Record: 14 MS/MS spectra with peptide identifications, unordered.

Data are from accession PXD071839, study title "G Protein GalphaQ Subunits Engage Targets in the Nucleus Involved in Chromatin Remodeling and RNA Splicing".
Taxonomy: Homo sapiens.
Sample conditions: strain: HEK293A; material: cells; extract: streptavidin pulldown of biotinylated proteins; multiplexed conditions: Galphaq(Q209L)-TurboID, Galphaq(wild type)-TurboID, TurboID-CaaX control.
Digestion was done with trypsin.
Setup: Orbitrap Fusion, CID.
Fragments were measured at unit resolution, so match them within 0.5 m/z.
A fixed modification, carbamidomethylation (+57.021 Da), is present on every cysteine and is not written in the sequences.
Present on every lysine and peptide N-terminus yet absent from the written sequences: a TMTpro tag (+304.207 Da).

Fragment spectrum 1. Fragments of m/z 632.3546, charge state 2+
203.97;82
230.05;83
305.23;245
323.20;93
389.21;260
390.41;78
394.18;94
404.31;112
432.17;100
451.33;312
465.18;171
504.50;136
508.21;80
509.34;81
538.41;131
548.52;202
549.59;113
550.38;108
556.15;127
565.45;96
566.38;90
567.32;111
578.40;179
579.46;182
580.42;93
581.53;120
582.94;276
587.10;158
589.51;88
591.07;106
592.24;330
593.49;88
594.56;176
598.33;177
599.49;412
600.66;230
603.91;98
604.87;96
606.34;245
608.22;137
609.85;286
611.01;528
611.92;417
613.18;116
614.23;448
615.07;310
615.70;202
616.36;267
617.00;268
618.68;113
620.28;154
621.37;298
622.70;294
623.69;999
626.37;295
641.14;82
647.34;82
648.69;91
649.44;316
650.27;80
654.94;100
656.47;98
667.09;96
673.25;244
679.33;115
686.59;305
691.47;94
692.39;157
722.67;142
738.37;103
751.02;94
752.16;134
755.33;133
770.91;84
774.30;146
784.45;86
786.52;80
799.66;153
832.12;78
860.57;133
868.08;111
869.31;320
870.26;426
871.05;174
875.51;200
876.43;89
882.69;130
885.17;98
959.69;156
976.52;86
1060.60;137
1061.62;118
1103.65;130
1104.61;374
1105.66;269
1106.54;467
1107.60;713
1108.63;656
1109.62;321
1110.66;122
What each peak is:
389.21: y3+
686.59: y6+
799.66: y7+
465.18: b1+
578.40: b2+
649.44: b3+
875.51: b5+
976.52: b6+
621.37: a3+
623.69: precursor-H2O++
390.41: y3+ M+1
650.27: b3+ M+1
876.43: b5+ M+1
Proposed peptide: CIAPETLR
Estimated probability: 0.90
Modifications: only the fixed ones
Bond coverage: 5 of 7
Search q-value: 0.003
Precursor neutral mass: 1262.695 Da

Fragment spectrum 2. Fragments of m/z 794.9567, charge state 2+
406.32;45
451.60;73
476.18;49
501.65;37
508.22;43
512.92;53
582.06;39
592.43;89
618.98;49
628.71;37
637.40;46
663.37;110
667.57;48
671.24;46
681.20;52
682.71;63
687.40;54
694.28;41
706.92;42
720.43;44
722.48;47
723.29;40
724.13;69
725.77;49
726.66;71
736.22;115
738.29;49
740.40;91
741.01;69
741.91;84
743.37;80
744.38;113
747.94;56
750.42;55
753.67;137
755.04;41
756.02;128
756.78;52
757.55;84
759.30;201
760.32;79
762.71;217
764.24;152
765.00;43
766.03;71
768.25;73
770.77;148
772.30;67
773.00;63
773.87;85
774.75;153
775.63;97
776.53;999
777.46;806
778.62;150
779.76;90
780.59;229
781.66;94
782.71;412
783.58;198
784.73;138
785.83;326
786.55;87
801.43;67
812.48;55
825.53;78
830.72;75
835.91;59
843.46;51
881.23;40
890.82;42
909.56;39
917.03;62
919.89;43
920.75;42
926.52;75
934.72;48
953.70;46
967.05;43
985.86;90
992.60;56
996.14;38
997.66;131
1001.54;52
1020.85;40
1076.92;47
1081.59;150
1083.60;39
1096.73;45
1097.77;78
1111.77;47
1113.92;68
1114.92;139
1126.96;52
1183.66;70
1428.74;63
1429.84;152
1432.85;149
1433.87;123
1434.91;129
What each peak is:
508.22: y2+
637.40: y3+
738.29: y4+
825.53: y5+
926.52: y6+
997.66: y7+
1096.73: y8+
1183.66: y9+
406.32: b1+
592.43: b3+
663.37: b4+
764.24: b5+
1081.59: b8+
720.43: y4-H2O+
909.56: y6-NH3+
785.83: precursor-H2O++
Proposed peptide: TSVATSTEGK
Estimated probability: 0.90
Modifications: only the fixed ones
Bond coverage: 8 of 9
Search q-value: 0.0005
Precursor neutral mass: 1587.899 Da

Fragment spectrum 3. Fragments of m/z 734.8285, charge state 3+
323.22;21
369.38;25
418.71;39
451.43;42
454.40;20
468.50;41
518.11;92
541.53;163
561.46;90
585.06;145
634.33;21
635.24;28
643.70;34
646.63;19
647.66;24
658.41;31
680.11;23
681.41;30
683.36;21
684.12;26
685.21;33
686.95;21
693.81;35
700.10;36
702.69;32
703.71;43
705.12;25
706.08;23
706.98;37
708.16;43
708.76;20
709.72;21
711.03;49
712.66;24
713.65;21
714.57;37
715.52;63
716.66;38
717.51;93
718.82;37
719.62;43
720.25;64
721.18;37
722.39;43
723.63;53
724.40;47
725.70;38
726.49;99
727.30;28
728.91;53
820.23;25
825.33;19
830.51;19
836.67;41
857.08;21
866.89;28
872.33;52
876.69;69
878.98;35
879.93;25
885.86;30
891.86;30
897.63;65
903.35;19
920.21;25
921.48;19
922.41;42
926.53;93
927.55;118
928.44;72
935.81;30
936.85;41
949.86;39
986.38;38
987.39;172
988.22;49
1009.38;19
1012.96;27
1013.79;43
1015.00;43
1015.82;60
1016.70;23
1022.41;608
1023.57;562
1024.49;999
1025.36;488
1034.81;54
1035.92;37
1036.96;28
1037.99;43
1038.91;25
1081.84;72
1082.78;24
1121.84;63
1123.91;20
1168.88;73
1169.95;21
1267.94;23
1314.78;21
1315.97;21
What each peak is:
451.43: y1+
1081.84: y4+
541.53: y4++
1168.88: y5+
1267.94: y6+
836.67: b2+
935.81: b3+
1034.81: b4+
518.11: b4++
1121.84: b5+
561.46: b5++
585.06: y5++ or b8+++
1035.92: b4+ M+1
1082.78: y4+ M+1
1169.95: y5+ M+1
Proposed peptide: KVVVSPTKK
Estimated probability: 0.90
Modifications: only the fixed ones
Bond coverage: 5 of 8
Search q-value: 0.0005
Precursor neutral mass: 2201.464 Da

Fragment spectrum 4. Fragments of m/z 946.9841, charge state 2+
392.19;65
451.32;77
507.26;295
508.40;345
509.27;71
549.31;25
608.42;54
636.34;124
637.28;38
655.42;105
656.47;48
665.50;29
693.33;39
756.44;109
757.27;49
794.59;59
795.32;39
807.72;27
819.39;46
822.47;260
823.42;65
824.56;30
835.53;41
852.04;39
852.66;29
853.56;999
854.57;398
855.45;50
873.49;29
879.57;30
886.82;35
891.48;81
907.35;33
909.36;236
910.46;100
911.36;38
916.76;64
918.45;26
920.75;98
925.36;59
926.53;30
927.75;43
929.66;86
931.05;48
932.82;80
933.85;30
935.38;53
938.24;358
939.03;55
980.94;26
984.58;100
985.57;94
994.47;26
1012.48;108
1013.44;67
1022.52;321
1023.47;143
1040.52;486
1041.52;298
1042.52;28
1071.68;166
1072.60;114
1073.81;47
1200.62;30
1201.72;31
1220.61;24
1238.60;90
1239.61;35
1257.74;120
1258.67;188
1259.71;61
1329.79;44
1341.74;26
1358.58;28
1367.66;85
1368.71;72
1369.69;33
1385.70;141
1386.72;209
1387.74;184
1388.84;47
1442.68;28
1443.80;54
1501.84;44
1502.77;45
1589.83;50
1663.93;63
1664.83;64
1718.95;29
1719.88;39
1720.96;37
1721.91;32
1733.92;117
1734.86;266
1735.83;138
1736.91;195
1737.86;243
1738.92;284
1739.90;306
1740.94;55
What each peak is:
451.32: y1+
508.40: y2+
655.42: y3+
756.44: y4+
853.56: y5+
984.58: y6+
1071.68: y7+
1200.62: y8+
1257.74: y9+
1386.72: y10+
1501.84: y11+
392.19: b1+
507.26: b2+
636.34: b3+
693.33: b4+
822.47: b5+
909.36: b6+
1040.52: b7+
1238.60: b9+
1385.70: b10+
1442.68: b11+
835.53: y5-H2O+
891.48: b6-H2O+
1022.52: b7-H2O+
1220.61: b9-H2O+
1367.66: b10-H2O+
608.42: a3+
1012.48: a7+
938.24: precursor-H2O++
509.27: y2+ M+1
637.28: b3+ M+1
656.47: y3+ M+1
757.27: y4+ M+1
823.42: b5+ M+1
854.57: y5+ M+1
910.46: b6+ M+1
1023.47: b7-H2O+ M+1
1041.52: b7+ M+1
1072.60: y7+ M+1
1387.74: y10+ M+1
1502.77: y11+ M+1
Proposed peptide: SDEGESMPTFGK
Estimated probability: 0.99
Modifications: only the fixed ones
Bond coverage: 11 of 11
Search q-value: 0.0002
Precursor neutral mass: 1891.954 Da

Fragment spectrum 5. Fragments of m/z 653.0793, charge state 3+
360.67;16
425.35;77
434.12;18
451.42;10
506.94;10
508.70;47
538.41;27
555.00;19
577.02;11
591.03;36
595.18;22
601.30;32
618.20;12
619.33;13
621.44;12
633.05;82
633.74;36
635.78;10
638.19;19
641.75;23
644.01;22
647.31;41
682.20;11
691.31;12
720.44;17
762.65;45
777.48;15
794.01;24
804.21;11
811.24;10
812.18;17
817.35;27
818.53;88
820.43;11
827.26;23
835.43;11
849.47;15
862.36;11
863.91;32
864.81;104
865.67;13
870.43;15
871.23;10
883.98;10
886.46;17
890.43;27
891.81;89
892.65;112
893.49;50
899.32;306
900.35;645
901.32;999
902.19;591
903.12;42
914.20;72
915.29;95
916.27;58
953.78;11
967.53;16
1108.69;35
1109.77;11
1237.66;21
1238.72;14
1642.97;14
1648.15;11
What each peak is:
425.35: y4++
762.65: y7++
508.70: y7+++
1108.69: b4+
1237.66: b5+
891.81: b7++
595.18: b7+++
647.31: precursor-H2O+++
1109.77: b4+ M+1
1238.72: b5+ M+1
Proposed peptide: EKLEELKR
Estimated probability: 0.90
Modifications: only the fixed ones
Bond coverage: 4 of 7
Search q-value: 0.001
Precursor neutral mass: 1956.216 Da

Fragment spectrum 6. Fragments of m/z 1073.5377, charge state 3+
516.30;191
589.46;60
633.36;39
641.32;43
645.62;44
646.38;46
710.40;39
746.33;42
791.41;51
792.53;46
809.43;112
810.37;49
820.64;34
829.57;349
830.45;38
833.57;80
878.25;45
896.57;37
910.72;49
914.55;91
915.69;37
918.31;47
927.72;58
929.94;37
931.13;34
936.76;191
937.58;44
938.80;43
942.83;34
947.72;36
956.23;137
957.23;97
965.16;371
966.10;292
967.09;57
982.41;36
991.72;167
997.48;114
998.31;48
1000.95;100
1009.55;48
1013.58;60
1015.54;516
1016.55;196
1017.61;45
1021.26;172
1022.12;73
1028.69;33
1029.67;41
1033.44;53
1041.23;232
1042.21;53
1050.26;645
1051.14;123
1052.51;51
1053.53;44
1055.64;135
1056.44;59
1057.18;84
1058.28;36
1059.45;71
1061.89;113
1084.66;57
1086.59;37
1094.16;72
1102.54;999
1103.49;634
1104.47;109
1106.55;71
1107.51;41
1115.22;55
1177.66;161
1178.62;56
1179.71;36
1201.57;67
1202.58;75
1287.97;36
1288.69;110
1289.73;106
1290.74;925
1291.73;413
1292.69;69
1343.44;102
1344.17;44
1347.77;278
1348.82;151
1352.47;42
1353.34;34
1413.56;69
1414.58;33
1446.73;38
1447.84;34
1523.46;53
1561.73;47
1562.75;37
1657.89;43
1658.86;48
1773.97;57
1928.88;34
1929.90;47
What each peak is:
516.30: y4+
1015.54: y9+
1102.54: y10+
1201.57: y11+
1288.69: y12+
1446.73: y14+
1561.73: y15+
936.76: y18++
1928.88: y19+
965.16: y19++
1057.18: y21++
633.36: b3+
833.57: b5+
991.72: b7+
1106.55: b8+
1177.66: b9+
1290.74: b10+
1347.77: b11+
1657.89: b14+
829.57: b14++
1009.55: b18++
997.48: y9-H2O+
956.23: y19-H2O++
1050.26: b19-H2O++
1343.44: b25-H2O++
998.31: y9-H2O+ M+1
1016.55: y9+ M+1
1103.49: y10+ M+1
1107.51: b8+ M+1
1178.62: b9+ M+1
1289.73: y12+ M+1
1291.73: b10+ M+1
1348.82: b11+ M+1
1447.84: y14+ M+1
1562.75: y15+ M+1
1658.86: b14+ M+1
1929.90: y19+ M+1
Proposed peptide: TLNAEGTDALGPNVDGTSVSPGDTEPMIR
Estimated probability: 0.99
Modifications: only the fixed ones
Bond coverage: 14 of 28
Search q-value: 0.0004
Precursor neutral mass: 3217.591 Da

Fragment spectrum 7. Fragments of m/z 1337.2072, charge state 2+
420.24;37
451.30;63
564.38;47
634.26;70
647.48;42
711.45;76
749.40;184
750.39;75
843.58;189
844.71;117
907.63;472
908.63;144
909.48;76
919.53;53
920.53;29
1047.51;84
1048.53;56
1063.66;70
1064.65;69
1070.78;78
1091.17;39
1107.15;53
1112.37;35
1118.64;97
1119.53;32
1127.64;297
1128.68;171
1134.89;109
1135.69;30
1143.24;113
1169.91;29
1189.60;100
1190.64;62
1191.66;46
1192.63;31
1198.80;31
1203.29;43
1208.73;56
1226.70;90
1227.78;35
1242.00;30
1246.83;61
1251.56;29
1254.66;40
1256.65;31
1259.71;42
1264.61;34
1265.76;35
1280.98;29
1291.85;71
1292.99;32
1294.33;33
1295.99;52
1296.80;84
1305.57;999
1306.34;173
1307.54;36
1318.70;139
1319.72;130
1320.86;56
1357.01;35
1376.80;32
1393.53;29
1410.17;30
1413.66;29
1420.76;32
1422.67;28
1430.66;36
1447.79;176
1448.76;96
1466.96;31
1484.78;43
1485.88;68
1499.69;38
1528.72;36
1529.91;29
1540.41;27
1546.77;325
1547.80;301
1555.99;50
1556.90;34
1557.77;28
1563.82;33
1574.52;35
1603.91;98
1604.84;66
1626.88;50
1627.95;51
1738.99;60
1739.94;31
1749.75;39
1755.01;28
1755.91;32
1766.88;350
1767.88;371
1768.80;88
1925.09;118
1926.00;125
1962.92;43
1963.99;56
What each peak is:
451.30: y1+
564.38: y2+
711.45: y3+
907.63: y5+
1070.78: y6+
1127.64: y7+
1226.70: y8+
1484.78: y10+
1555.99: y11+
1626.88: y12+
1755.01: y13+
1925.09: y15+
420.24: b1+
634.26: b3+
749.40: b4+
919.53: b6+
1047.51: b7+
1118.64: b8+
1189.60: b9+
1318.70: b10+
1447.79: b11+
1546.77: b12+
1603.91: b13+
1766.88: b14+
1962.92: b16+
1208.73: y8-H2O+
1430.66: b11-NH3+
1528.72: b12-H2O+
750.39: b4+ M+1
908.63: y5+ M+1
920.53: b6+ M+1
1048.53: b7+ M+1
1119.53: b8+ M+1
1128.68: y7+ M+1
1190.64: b9+ M+1
1227.78: y8+ M+1
1319.72: b10+ M+1
1448.76: b11+ M+1
1547.80: b12+ M+1
1556.90: y11+ M+1
1604.84: b13+ M+1
1627.95: y12+ M+1
1755.91: y13+ M+1
1767.88: b14+ M+1
1926.00: y15+ M+1
1963.99: b16+ M+1
Proposed peptide: DVDDGLQAAEEVGYPVM(+15.99)IK
Estimated probability: 0.99
Modifications: oxidation on M17
Bond coverage: 15 of 18
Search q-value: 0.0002
Precursor neutral mass: 2672.400 Da

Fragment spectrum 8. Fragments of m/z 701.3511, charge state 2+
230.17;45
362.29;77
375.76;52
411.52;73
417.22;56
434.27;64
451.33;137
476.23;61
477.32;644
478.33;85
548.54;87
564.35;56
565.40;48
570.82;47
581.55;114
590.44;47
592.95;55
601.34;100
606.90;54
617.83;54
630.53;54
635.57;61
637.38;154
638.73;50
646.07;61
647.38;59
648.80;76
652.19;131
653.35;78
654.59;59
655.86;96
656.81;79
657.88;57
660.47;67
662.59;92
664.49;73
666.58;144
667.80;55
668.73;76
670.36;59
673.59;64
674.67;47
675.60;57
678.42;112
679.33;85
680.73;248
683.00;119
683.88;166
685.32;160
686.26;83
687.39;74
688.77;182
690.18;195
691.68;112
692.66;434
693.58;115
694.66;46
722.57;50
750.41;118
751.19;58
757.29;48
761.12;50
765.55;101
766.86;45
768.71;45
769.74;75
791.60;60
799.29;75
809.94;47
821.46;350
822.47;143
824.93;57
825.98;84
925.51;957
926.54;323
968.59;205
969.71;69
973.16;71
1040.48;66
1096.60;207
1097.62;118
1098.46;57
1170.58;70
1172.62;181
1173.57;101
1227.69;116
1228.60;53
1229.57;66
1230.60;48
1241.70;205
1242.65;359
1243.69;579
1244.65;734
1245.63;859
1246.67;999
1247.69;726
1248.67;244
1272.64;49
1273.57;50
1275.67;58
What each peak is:
434.27: y3+
765.55: y6+
925.51: y7+
1040.48: y8+
362.29: b1+
477.32: b2+
637.38: b3+
750.41: b4+
821.46: b5+
968.59: b6+
1096.60: b7+
1227.69: b8+
417.22: y3-NH3+
564.35: y4-NH3+
692.66: precursor-H2O++
478.33: b2+ M+1
822.47: b5+ M+1
926.54: y7+ M+1
969.71: b6+ M+1
1097.62: b7+ M+1
1228.60: b8+ M+1
Proposed peptide: GDCLAFQMR
Estimated probability: 0.99
Modifications: only the fixed ones
Bond coverage: 8 of 8
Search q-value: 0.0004
Precursor neutral mass: 1400.688 Da

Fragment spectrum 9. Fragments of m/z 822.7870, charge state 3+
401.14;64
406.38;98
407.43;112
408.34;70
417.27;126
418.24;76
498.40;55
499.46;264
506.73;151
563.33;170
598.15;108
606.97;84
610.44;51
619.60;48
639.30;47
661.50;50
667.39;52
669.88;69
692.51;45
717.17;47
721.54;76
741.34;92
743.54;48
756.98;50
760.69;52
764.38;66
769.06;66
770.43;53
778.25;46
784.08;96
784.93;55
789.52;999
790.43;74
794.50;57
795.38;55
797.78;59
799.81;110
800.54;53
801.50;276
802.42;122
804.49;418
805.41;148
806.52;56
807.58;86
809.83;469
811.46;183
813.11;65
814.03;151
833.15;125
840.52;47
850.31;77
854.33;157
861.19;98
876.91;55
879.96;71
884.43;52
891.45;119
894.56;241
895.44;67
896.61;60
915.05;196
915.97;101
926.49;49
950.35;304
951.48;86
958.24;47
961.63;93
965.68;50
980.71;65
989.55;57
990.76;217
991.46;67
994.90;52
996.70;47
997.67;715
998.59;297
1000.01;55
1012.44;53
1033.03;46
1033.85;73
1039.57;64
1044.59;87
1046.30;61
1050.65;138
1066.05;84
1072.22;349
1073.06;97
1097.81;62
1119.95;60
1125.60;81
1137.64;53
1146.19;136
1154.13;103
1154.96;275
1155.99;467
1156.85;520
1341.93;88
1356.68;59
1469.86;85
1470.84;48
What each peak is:
801.50: y4+
997.67: y6+
499.46: y6++
1341.93: y10+
958.24: y15++
639.30: b3+
770.43: b4+
884.43: b5+
1012.44: b6+
1125.60: b7+
606.97: b8++
1356.68: b10+
1469.86: b11+
784.08: b12++
802.42: y4+ M+1
998.59: y6+ M+1
1470.84: b11+ M+1
Proposed peptide: SCSMNQLSSGIPVPKPR
Estimated probability: 0.90
Modifications: only the fixed ones
Bond coverage: 11 of 16
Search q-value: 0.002
Precursor neutral mass: 2465.339 Da

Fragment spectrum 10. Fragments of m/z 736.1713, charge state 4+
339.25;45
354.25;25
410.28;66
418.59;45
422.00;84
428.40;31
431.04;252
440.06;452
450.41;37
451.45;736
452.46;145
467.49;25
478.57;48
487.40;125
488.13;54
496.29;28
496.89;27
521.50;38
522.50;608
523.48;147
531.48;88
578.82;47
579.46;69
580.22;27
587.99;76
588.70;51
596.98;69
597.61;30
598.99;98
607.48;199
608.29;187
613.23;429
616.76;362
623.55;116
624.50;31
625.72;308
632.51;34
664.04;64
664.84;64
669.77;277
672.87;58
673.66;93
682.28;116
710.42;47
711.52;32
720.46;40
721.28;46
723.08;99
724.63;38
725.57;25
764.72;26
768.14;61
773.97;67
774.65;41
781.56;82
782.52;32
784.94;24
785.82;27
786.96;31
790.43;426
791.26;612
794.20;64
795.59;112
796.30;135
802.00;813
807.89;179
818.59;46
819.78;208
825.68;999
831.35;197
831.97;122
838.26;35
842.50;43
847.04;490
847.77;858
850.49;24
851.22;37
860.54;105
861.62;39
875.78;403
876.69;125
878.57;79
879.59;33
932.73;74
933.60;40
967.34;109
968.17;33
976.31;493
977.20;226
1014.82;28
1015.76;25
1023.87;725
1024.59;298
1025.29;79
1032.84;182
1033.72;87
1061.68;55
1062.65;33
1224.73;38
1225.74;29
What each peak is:
451.45: y1+
522.50: y2+
623.55: y3+
781.56: y5+
878.57: y6+
440.06: y6++
682.28: y11++
531.48: b2+
632.51: b3+
818.59: b5+
1224.73: b8+
790.43: b11++
847.04: b12++
875.78: b13++
976.31: b15++
1032.84: b16++
860.54: y6-H2O+
1023.87: b16-H2O++
452.46: y1+ M+1
523.48: y2+ M+1
624.50: y3+ M+1
782.52: y5+ M+1
861.62: y6-H2O+ M+1
879.59: y6+ M+1
1225.74: b8+ M+1
Proposed peptide: ILTSVDQYLELIGNSLPGTTAK
Estimated probability: 0.99
Modifications: only the fixed ones
Bond coverage: 13 of 21
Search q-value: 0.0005
Precursor neutral mass: 2940.656 Da

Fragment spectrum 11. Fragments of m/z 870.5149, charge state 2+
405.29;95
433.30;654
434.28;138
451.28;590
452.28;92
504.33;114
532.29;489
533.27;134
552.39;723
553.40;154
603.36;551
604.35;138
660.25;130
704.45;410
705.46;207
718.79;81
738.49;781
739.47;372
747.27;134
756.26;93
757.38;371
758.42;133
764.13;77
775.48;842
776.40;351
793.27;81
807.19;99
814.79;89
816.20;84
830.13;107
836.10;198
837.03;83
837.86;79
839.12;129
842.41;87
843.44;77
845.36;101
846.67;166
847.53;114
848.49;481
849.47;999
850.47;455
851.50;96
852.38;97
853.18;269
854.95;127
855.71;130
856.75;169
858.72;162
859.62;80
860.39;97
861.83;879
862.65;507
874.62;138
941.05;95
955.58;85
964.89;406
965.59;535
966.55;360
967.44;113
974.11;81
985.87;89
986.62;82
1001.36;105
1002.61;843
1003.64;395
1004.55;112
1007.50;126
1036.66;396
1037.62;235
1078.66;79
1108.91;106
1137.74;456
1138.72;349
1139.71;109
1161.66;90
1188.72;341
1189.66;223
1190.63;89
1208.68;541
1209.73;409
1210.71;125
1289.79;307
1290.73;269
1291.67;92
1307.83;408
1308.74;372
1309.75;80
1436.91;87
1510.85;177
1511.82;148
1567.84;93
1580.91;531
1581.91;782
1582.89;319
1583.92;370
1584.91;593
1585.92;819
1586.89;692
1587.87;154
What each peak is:
451.28: y1+
552.39: y2+
738.49: y3+
965.59: y5+
1036.66: y6+
1137.74: y7+
1208.68: y8+
1307.83: y9+
433.30: b1+
532.29: b2+
603.36: b3+
704.45: b4+
775.48: b5+
874.62: b6+
1002.61: b7+
1188.72: b8+
1289.79: b9+
405.29: a1+
504.33: a2+
861.83: precursor-H2O++
452.28: y1+ M+1
533.27: b2+ M+1
553.40: y2+ M+1
604.35: b3+ M+1
705.46: b4+ M+1
739.47: y3+ M+1
776.40: b5+ M+1
966.55: y5+ M+1
1003.64: b7+ M+1
1037.62: y6+ M+1
1138.72: y7+ M+1
1189.66: b8+ M+1
1209.73: y8+ M+1
1308.74: y9+ M+1
Proposed peptide: QVATAVQWTK
Estimated probability: 0.99
Modifications: only the fixed ones
Bond coverage: 9 of 9
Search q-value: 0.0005
Precursor neutral mass: 1739.015 Da

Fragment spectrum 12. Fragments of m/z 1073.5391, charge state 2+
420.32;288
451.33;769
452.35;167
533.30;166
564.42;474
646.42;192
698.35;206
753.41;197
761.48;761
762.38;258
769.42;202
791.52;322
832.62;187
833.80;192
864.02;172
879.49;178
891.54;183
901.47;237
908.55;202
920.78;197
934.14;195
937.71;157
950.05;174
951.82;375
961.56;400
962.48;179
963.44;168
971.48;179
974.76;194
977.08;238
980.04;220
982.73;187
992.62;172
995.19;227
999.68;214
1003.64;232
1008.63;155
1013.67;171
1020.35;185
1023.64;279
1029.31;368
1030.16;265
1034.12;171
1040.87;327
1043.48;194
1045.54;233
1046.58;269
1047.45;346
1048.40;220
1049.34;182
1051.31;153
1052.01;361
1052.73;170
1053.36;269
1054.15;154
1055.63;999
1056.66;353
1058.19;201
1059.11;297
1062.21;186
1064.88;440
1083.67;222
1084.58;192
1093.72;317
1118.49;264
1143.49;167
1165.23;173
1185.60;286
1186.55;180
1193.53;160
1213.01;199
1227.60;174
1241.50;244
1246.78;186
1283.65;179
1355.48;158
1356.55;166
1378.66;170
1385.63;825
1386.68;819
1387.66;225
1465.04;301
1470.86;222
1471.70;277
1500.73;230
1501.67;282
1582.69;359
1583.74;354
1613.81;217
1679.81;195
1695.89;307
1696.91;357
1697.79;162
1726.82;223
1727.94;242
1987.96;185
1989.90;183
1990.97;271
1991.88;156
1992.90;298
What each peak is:
698.35: y6+
769.42: y7+
971.48: y9+
1185.60: y11+
1385.63: y13+
1500.73: y14+
1613.81: y15+
1726.82: y16+
864.02: y16++
420.32: b1+
533.30: b2+
646.42: b3+
761.48: b4+
832.62: b5+
961.56: b6+
1246.78: b9+
1046.58: a7+
1064.88: precursor-H2O++
762.38: b4+ M+1
962.48: b6+ M+1
1186.55: y11+ M+1
1386.68: y13+ M+1
1727.94: y16+ M+1
Proposed peptide: DLLDAELTAMAGESYSR
Estimated probability: 0.98
Modifications: only the fixed ones
Bond coverage: 10 of 16
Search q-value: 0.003
Precursor neutral mass: 2145.064 Da

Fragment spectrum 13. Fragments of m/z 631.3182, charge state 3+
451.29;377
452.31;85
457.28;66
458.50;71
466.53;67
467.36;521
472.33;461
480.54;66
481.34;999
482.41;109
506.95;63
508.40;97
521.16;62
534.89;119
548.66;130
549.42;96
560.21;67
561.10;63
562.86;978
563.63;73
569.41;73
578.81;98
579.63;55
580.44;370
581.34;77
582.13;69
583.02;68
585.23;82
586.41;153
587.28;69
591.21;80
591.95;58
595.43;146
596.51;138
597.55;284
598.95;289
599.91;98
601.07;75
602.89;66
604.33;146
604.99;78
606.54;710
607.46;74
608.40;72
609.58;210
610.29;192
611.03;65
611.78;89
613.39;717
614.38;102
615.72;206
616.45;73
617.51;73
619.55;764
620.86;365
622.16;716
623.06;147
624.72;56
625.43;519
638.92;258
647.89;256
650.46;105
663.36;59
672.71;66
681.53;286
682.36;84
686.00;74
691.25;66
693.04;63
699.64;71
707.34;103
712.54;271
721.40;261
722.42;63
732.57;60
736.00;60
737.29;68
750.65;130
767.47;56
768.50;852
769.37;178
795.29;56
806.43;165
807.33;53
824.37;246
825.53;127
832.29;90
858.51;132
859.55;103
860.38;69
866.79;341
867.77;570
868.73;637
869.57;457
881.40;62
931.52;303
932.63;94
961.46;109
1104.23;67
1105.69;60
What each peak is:
451.29: y1+
580.44: y2+
681.53: y3+
768.50: y4+
931.52: y5+
534.89: y6++
622.16: y8++
650.46: b3+
824.37: b5+
961.46: b6+
481.34: b6++
562.86: b7++
606.54: b8++
721.40: b10++
806.43: b5-H2O+
647.89: b9-H2O++
712.54: b10-H2O++
625.43: precursor-H2O+++
452.31: y1+ M+1
581.34: y2+ M+1
682.36: y3+ M+1
769.37: y4+ M+1
807.33: b5-H2O+ M+1
825.53: b5+ M+1
932.63: y5+ M+1
Proposed peptide: SEESSHYSTEK
Estimated probability: 0.99
Modifications: only the fixed ones
Bond coverage: 7 of 10
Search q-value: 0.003
Precursor neutral mass: 1890.933 Da

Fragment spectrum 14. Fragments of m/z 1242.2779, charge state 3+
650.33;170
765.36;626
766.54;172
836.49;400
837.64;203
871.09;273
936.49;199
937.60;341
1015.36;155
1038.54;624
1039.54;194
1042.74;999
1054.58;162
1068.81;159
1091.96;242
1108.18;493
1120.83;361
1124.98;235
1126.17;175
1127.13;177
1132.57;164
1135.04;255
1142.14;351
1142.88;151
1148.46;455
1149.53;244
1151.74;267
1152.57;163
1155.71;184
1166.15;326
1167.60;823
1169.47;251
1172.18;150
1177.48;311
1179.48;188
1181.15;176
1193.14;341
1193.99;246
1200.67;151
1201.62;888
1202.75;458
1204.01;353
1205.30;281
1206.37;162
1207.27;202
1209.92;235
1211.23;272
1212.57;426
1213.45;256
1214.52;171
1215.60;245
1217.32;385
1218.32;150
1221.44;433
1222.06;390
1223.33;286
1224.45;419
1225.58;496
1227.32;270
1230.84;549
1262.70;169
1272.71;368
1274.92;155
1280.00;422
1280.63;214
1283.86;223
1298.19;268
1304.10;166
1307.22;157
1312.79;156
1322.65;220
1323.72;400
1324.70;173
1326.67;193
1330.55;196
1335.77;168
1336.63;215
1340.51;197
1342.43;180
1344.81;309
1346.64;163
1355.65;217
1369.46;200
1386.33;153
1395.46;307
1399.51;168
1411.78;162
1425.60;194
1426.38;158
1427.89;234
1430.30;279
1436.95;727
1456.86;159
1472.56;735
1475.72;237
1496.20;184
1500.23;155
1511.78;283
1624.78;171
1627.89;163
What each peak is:
650.33: y6+
936.49: y9+
1322.65: y13+
1262.70: y24++
1054.58: b6+
1201.62: b7+
1411.78: b9+
1627.89: b11+
1108.18: b16++
1151.74: b17++
1230.84: b19++
1280.00: b20++
1344.81: b21++
1395.46: b22++
1042.74: b15-H2O++
1193.14: b18-H2O++
1436.95: b23-H2O++
1202.75: b7+ M+1
Proposed peptide: YDDIENFPLSELMTEISTGVETTANSSTSLR
Estimated probability: 0.90
Modifications: only the fixed ones
Bond coverage: 12 of 30
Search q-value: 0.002
Precursor neutral mass: 3723.812 Da